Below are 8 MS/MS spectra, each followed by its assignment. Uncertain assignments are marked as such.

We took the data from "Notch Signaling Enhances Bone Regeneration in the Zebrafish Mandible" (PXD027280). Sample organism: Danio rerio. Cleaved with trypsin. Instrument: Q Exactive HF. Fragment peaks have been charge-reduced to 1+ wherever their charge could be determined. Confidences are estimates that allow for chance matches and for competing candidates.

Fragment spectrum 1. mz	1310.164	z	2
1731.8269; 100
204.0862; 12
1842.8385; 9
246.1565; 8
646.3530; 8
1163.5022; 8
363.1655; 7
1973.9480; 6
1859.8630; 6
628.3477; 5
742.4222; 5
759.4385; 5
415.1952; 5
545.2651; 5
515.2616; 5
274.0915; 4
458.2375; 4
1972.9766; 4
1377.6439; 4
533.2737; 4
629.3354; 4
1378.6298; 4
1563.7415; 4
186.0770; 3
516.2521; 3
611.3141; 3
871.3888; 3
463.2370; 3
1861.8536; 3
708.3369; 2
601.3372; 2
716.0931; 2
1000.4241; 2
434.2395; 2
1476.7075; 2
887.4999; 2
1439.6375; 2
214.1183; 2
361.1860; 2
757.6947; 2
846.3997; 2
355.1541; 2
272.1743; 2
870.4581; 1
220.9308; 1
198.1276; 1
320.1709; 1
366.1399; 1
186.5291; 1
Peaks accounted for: 214.1183 [internal-NV] | 246.1565 [y2] | 361.1860 [y3] | 363.1655 [b3] | 458.2375 [y4] | 515.2616 [b5-H2O] | 516.2521 [b5-NH3] | 533.2737 [b5] | 545.2651 [y5] | 628.3477 [b6-H2O] | 629.3354 [b6-NH3] | 646.3530 [b6] | 708.3369 [y6] | 742.4222 [b7-NH3] | 759.4385 [b7] | 870.4581 [b8-NH3] | 871.3888 [y7] | 887.4999 [b8] | 1000.4241 [y8] | 1163.5022 [y9] | 1377.6439 [y11] | 1476.7075 [y12] | 1563.7415 [y13] | 1731.8269 [y15] | 1842.8385 [y16-NH3] | 1859.8630 [y16] | 1972.9766 [y17]
Best match: TFNVALLQPASVTIYEYYSPDAR selected as M+1 - firm
Mods: none; Formula: C121H180N28O37; Monoisotopic mass: 2617.3064 Da; Backbone bonds with an ion: 16 of 22; From protein: Complement C3a, tandem duplicate 3 (c3a.3, F1QX13)

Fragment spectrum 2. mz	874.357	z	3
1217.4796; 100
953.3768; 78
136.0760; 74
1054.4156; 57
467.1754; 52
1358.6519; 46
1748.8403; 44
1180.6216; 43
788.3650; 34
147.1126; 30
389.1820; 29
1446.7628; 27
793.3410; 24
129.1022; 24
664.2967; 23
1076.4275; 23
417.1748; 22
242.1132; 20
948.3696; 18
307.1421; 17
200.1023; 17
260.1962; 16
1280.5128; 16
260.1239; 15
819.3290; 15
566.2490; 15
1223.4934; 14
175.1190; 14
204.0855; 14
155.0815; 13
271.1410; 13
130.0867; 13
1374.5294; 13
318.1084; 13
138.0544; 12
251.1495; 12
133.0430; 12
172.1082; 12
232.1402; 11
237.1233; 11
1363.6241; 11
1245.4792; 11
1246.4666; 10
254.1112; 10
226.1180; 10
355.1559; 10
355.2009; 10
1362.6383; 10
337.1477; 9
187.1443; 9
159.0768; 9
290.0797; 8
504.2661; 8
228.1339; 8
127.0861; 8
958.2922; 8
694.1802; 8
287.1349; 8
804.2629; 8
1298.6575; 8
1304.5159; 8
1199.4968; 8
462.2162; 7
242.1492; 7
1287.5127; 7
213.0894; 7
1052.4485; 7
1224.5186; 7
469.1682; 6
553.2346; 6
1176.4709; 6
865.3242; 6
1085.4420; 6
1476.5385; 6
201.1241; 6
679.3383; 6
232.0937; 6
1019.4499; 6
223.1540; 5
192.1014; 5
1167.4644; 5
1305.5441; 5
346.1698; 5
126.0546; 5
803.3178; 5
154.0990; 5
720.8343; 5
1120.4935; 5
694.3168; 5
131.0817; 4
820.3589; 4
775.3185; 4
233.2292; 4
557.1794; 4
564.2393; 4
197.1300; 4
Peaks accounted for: 129.1022 [y1-H2O] | 130.0867 [y1-NH3] | 131.0817 [a2] | 133.0430 [imm C(cam)] | 136.0760 [imm Y] | 147.1126 [y1] | 159.0768 [b2] | 228.1339 [internal-AGV] | 242.1132 [b3-H2O] | 260.1239 [b3] | 260.1962 [y2] | 355.2009 [b4-H2O] | 504.2661 [y4] | 664.2967 [y5] | 793.3410 [y6] | 953.3768 [y7] | 1054.4156 [y8] | 1176.4709 [b11] | 1217.4796 [y9] | 1304.5159 [b13]
Best match: SATIQDTNDDDAGVYTC[+57.0215]EC[+57.0215]EDIK selected as M+1 - good or SATIQDTN[+0.9840]DDDAGVYTC[+57.0215]EC[+57.0215]EDIK - speculative
Deamidation and a 13C precursor both add about 1 Da.
Mods: carbamidomethylation on C17 and carbamidomethylation on C19; Formula: C104H162N28O47S2; Monoisotopic mass: 2619.0589 Da; Backbone bonds with an ion: 12 of 22; From protein: Titin isoform X1 (ttn.2, A0AC58GHF7)

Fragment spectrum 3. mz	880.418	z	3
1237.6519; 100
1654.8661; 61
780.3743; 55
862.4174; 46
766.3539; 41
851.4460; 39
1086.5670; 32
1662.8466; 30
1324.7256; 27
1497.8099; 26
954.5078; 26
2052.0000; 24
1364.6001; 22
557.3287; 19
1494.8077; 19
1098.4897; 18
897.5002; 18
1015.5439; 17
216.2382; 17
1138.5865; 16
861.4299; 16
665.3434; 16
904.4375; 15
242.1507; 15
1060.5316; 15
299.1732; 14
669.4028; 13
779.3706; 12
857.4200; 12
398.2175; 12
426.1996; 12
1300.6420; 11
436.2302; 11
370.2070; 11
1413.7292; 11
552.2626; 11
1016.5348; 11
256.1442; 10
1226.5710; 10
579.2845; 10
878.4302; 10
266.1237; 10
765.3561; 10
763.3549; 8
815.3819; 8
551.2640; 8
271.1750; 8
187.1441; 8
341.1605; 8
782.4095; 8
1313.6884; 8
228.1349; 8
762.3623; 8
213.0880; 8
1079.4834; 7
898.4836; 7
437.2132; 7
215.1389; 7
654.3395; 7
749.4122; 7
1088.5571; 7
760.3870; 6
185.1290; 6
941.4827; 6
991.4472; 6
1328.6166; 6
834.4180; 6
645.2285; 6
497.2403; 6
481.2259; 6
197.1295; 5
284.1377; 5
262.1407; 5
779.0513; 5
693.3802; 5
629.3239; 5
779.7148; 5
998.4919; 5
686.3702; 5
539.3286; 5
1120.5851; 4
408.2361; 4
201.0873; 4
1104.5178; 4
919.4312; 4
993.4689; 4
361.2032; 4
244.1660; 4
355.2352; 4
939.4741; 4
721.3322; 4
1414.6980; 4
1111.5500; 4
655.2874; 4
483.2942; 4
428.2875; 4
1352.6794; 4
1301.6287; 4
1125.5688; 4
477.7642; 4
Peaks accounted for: 244.1660 [y2] | 477.7642 [y9^2] | 669.4028 [y6] | 779.0513 [y23^3] | 897.5002 [y8] | 1237.6519 [y11] | 1352.6794 [y12] | 1662.8466 [y16] | 2052.0000 [y21]
Best match: STDPWGSSSAPAAADPWGPMPATRPK selected as M+1 - good
Mods: none; Formula: C116H172N32O37S; Monoisotopic mass: 2637.2282 Da; Backbone bonds with an ion: 9 of 25; From protein: Epsin-2 isoform X1 (epn2, A0AC58J3E6)

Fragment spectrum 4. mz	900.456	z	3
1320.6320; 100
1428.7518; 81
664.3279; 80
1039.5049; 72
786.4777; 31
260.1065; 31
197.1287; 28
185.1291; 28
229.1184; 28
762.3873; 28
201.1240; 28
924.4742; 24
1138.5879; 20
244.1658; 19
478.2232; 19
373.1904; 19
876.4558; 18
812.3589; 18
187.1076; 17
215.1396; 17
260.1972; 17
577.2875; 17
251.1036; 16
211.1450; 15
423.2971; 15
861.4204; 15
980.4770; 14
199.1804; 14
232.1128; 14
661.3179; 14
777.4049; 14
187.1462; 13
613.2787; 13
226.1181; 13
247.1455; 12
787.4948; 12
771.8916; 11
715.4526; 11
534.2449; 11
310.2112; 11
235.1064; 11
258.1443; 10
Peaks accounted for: 185.1291 [b2] | 373.1904 [y3-H2O] | 478.2232 [y4] | 577.2875 [y5] | 664.3279 [y6] | 777.4049 [y7] | 924.4742 [y8] | 980.4770 [y17^2] | 1039.5049 [y9] | 1138.5879 [y10]
Best match: ALEPISAGQ[+0.9840]ELTVSYVDFLSVSTDR selected as M+1 - tentative or ALEPISAGQELTVSYVDFLSVSTDR selected as M+2 - speculative
Deamidation and a 13C precursor both add about 1 Da.
From protein: [histone H3]-lysine(4) N-trimethyltransferase (smyd1a, A0A8M1PGA4)

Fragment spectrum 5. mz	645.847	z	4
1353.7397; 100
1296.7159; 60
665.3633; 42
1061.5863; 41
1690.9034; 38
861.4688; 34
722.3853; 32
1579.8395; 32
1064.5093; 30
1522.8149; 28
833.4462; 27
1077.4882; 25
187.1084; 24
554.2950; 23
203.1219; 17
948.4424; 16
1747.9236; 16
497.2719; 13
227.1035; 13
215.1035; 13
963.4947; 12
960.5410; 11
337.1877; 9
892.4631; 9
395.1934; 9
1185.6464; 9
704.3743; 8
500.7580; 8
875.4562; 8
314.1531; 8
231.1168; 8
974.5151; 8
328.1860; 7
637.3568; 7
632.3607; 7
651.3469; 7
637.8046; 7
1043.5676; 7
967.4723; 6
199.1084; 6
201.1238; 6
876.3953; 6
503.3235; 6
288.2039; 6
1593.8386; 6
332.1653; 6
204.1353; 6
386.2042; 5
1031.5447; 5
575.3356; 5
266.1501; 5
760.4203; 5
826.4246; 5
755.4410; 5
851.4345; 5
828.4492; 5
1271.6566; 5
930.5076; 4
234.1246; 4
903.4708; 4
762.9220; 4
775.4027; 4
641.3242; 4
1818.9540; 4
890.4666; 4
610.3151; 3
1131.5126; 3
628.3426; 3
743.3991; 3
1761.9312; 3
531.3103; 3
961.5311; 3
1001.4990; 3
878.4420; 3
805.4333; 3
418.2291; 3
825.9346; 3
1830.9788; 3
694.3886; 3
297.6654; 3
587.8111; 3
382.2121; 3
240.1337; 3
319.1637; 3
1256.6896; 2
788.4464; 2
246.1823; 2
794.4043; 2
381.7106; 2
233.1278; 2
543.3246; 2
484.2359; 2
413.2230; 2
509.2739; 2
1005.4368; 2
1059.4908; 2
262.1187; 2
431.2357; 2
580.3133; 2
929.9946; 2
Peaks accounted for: 187.1084 [y4-NH3^2] | 233.1278 [b4-H2O^2] | 240.1337 [b2-NH3] | 246.1823 [y2] | 266.1501 [internal-PAP] | 328.1860 [internal-VDL] | 337.1877 [internal-PAPA] | 386.2042 [b3] | 395.1934 [internal-EPAP] | 503.3235 [y5] | 509.2739 [internal-PPKAD] | 554.2950 [b5] | 580.3133 [internal-PPKADA] | 651.3469 [b6] | 694.3886 [a7] | 704.3743 [b7-H2O] | 722.3853 [b7] | 775.4027 [y24^3] | 788.4464 [y8] | 890.4666 [b9] | 903.4708 [y9] | 929.9946 [y19^2] | 974.5151 [y10] | 1296.7159 [y13] | 1522.8149 [y15] | 1593.8386 [y16] | 1690.9034 [y17] | 1761.9312 [y18]
Best match: [+57.0215]-KAEPAPAPAPAPEPPKADAVDLSGVK - speculative or KAEPAPAPAPAPEPPK[+57.0215]ADAVDLSGVK - speculative or K[+57.0215]AEPAPAPAPAPEPPKADAVDLSGVK - speculative
The peaks do not settle the modification site.

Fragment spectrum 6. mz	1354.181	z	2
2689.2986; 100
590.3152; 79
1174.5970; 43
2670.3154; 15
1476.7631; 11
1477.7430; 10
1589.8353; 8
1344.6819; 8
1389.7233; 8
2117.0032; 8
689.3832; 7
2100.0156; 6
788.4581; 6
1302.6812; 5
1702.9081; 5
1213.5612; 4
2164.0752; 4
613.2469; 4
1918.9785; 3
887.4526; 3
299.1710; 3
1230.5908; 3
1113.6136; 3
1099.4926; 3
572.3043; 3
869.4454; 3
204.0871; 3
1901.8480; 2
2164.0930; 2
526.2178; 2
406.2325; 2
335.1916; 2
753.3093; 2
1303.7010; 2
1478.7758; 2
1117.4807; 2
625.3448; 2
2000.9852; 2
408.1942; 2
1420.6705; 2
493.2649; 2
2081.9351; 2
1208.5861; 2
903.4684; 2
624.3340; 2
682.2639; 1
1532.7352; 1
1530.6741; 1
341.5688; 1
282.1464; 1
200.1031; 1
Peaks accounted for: 200.1031 [b2] | 282.1464 [b3-NH3] | 299.1710 [b3] | 335.1916 [y3] | 406.2325 [y4] | 493.2649 [y5] | 526.2178 [b5-NH3] | 572.3043 [y6-H2O] | 590.3152 [y6] | 613.2469 [b6-NH3] | 689.3832 [y7] | 788.4581 [y8] | 903.4684 [y9] | 1099.4926 [b11-H2O] | 1117.4807 [b11] | 1174.5970 [y12] | 1213.5612 [b12-NH3] | 1230.5908 [b12] | 1302.6812 [y13] | 1344.6819 [precursor-H2O^2] | 1389.7233 [y14] | 1476.7631 [y15] | 1532.7352 [b15] | 1589.8353 [y16] | 1702.9081 [y17] | 1901.8480 [b19-NH3] | 1918.9785 [y19] | 2100.0156 [b21-NH3] | 2117.0032 [b21] | 2164.0930 [y22]
Best match: QAVEDSSATDLLSSKPSSDVVPSASTK selected as M+1 - good
Mods: none; Formula: C112H188N30O47; Monoisotopic mass: 2705.3243 Da; Backbone bonds with an ion: 17 of 26; From protein: Calpastatin (cast, A0A8M3ALB2)

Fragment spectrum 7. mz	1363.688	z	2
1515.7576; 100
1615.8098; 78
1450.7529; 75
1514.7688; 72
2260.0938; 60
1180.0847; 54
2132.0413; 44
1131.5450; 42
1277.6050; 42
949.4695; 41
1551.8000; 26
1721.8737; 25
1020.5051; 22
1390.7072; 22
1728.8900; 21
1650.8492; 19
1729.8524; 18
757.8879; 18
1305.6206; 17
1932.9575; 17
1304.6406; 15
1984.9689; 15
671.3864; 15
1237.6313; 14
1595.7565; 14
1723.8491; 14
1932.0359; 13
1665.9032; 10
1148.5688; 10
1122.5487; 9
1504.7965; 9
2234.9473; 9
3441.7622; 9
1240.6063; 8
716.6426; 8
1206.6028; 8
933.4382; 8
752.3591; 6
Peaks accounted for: 949.4695 [y10] | 1020.5051 [y11] | 1131.5450 [y12-NH3] | 1148.5688 [y12] | 1240.6063 [y23-H2O^2] | 1277.6050 [y13] | 1390.7072 [y14] | 1650.8492 [y16] | 1721.8737 [y17] | 1932.0359 [y19]
Best match: LLYEC[+57.0215]NPIAFLIEQAGGTATTGTQR selected as M+2 - good
Mods: carbamidomethylation on C5; Formula: C119H190N32O39S; Monoisotopic mass: 2723.3589 Da; Backbone bonds with an ion: 8 of 24; From protein: Fructose-1,6-bisphosphatase isozyme 2 (fbp2, Q68EJ6)

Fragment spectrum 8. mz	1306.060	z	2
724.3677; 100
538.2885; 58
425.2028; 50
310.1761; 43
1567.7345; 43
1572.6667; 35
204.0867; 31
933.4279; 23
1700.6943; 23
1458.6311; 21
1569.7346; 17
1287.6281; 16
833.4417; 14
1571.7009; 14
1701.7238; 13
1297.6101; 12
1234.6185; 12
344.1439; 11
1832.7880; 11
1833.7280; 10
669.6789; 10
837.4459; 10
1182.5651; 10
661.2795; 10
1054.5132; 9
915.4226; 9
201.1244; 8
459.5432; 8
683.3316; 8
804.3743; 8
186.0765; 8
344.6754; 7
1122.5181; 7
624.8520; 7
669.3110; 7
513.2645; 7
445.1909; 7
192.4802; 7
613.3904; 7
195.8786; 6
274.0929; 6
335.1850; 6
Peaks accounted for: 201.1244 [b2] | 310.1761 [y2] | 344.1439 [internal-LDD] | 425.2028 [y3] | 445.1909 [internal-TLDD] | 538.2885 [y4] | 724.3677 [y5] | 837.4459 [y6] | 1182.5651 [y9] | 1297.6101 [y10] | 1700.6943 [y13]
Best match: VTLDDSFMENC[+57.0215]DEDTLWLDYK selected as M+2 - good
Mods: carbamidomethylation on C11; Formula: C113H165N25O42S2; Monoisotopic mass: 2608.0985 Da; Backbone bonds with an ion: 9 of 20; From protein: Pyruvate kinase PKM isoform X1 (pkma, A0AC58HSQ6)